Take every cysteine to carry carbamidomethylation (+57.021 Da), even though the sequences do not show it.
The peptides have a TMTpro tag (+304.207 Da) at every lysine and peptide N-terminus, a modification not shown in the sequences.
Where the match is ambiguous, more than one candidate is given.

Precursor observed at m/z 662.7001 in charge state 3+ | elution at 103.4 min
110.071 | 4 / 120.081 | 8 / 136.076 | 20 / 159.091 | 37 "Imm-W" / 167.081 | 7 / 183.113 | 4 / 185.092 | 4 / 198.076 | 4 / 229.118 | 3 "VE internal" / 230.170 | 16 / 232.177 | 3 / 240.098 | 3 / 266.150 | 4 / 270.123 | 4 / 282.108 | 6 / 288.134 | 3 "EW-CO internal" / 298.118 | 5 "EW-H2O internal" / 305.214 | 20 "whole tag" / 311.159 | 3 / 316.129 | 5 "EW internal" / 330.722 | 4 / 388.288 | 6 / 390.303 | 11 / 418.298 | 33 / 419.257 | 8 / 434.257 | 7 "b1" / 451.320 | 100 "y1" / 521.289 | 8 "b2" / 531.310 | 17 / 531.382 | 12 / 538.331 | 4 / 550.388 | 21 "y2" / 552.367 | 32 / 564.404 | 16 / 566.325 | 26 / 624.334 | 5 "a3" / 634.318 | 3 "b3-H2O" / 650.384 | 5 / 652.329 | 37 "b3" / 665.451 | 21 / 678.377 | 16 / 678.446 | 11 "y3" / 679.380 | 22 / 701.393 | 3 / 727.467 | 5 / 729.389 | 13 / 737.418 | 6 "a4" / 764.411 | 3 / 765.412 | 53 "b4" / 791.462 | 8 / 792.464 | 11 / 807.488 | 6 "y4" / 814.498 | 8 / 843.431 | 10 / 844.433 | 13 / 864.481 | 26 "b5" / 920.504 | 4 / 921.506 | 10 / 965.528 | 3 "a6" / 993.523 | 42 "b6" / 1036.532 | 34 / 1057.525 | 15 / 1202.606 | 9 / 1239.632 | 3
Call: ESMLVEWEQVK
How sure: confident, 99%
Modifications: only the fixed ones
Chemical formula: C77[13C]14H146N16[15N]4O26S
Monoisotopic mass: 1985.0789 Da
Intensity explained: 46%
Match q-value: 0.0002
Protein match: Nuclear pore complex protein Nup93 (Nup93, Q8BJ71)
Location: 131-141
Precursor neutral mass: 1985.078 Da
Residues whose order the peaks leave open: none
Probably co-isolated: PEFLEDPSVLTK (3+, m/z 661.71): 531.31 -> b2 | 552.37 -> y2 | 665.45 -> y3 | 678.38 -> b3 | 791.46 -> b4 | 920.50 -> b5

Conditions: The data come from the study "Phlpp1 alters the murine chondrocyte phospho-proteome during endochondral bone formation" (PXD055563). Organism: Mus musculus. The sample: material: chondrocytes; extract: total protein (unenriched); fraction: 02. Protease used: trypsin. The mass spectrometer was Orbitrap Fusion Lumos.